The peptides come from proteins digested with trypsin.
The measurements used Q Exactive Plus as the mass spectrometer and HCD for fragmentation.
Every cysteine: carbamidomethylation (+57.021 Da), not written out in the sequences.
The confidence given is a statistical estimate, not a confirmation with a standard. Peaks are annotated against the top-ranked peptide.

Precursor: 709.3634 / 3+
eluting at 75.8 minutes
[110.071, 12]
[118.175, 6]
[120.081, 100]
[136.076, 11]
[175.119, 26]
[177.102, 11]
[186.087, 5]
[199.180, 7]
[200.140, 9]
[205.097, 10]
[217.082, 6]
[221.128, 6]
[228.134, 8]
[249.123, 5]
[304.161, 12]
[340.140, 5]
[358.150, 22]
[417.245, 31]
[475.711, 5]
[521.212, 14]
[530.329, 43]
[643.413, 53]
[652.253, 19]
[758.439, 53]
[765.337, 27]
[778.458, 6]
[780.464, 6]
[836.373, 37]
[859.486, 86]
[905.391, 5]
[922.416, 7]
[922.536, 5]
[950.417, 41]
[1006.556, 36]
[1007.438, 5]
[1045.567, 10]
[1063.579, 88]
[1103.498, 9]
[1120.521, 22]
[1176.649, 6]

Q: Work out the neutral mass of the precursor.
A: 2125.068 Da, the result of (m/z minus 1.00728) times 3.

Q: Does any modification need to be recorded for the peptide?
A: No.

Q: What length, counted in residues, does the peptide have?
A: It has 18 residues.

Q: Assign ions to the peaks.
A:
mz,ion
110.071,Imm-H
120.081,Imm-F
136.076,Imm-Y
175.119,y1
177.102,internal GF-CO
186.087,internal AN
200.140,internal NL-CO
205.097,internal GF
217.082,internal TD
221.128,internal FT-CO
228.134,internal NL
249.123,internal FT
304.161,y2
340.140,b3-H2O
358.150,b3
417.245,y3
475.711,b8 2+
521.212,b4
530.329,y4
643.413,y5
652.253,b5
758.439,y6
765.337,b6
836.373,b7
859.486,y7
922.416,a8
950.417,b8
1006.556,y8
1045.567,y9-H2O
1063.579,y9
1103.498,b10-NH3
1120.521,b10
1176.649,y10

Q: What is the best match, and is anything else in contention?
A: GYHYMLANLGFTDILLER - confident

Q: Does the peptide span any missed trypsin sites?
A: No, none.